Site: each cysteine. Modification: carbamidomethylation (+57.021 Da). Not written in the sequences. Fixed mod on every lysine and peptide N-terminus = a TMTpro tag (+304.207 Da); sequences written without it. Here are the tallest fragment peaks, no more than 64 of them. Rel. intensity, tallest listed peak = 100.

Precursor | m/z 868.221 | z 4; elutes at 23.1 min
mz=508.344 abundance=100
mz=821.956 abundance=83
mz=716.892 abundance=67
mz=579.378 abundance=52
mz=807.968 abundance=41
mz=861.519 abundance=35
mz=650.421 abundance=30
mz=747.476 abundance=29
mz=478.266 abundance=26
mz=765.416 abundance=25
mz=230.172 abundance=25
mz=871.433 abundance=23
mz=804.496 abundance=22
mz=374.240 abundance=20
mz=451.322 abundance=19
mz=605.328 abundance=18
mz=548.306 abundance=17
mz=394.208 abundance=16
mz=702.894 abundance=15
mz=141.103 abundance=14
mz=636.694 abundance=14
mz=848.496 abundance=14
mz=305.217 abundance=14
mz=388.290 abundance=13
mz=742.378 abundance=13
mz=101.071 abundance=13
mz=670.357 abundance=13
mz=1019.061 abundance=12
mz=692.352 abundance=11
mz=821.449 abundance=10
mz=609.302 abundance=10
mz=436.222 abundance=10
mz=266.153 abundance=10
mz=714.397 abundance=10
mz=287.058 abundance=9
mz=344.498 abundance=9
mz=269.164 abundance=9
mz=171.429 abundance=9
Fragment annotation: y2 508.344 | b9++ 821.956 | b7++ 716.892 | y3 579.378 | y7 861.519 | y4 650.421 | y5 747.476 | b7+++ 478.266 | b8++ 765.416 | b5 871.433 | y6 804.496 | y5++ 374.240 | y1 451.322 | b3 605.328 | b2 548.306 | b12+++ 636.694 | cleaved tag 305.217 | b4 742.378 | imm Q 101.071 | PPAQSQ internal 609.302 | b5++ 436.222 | PPA internal 266.153
Top hit: NEGHEEKPLPPAQSQTQEGGPAAGK (99%)
Calculated mass: 3468.8419 Da
Share of listed intensity explained: 74%
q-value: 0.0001
From protein: Microtubule-associated protein 6 (Map6, Q7TSJ2)
Protein's organism: Mus musculus
Precursor neutral mass: 3468.855 Da
Stretches of unproven order: N1-E2, E6-K7, P10-A12, Q13-E18

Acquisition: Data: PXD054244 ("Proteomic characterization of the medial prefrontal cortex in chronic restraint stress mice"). This one is from Mus musculus. Experimental condition: material: medial prefrontal cortex. The digest was prepared with trypsin. The spectra were recorded on Orbitrap Fusion Lumos.